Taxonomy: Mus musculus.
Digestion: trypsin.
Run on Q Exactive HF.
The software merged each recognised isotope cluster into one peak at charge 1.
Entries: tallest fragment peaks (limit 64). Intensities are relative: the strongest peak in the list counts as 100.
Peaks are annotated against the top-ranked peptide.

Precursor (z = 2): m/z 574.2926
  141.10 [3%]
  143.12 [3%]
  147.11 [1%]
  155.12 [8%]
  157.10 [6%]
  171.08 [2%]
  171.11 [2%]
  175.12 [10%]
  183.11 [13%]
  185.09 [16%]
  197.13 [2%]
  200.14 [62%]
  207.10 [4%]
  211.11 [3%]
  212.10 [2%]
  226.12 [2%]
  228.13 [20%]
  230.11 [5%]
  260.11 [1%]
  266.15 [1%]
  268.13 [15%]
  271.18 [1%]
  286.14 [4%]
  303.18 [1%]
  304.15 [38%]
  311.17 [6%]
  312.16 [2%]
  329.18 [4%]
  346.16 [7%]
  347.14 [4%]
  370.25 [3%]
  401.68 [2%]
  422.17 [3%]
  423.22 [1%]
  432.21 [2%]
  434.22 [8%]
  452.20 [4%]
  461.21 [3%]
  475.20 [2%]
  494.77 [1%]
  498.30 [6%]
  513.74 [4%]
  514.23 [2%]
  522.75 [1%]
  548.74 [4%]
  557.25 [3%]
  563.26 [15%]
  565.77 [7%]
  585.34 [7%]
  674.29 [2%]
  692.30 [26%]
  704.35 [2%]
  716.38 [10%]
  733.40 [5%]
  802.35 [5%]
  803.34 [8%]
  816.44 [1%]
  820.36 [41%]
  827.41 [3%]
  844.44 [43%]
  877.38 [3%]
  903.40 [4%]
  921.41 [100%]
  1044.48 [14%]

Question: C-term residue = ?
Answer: Threonine, T.

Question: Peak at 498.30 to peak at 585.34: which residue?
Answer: The gap comes to 87.04. The residue that fits is serine (S), residue mass 87.03.

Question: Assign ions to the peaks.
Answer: 200.14 is b2; 844.44 is b9; 304.15 is y3; 228.13 is internal AVG; 183.11 is b2-NH3; 716.38 is b8; 585.34 is b7; 498.30 is b6; 207.10 is y2; 286.14 is y3-H2O; 347.14 is internal SMQ; 827.41 is b9-NH3; 370.25 is b4; 432.21 is y4; 816.44 is a9; 271.18 is b3

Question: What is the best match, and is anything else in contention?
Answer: KAAVGASMQPST
ID confidence: confident
Other candidates: nothing close

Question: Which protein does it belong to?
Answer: 28S rRNA (cytosine-C(5))-methyltransferase (Nsun5, Q8K4F6), residues 454 to 465.

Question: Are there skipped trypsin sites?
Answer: 1, after K1.

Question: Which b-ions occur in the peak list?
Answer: b2, b3, b4, b6, b7, b8 and b9.

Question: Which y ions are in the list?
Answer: y2, y3 and y4.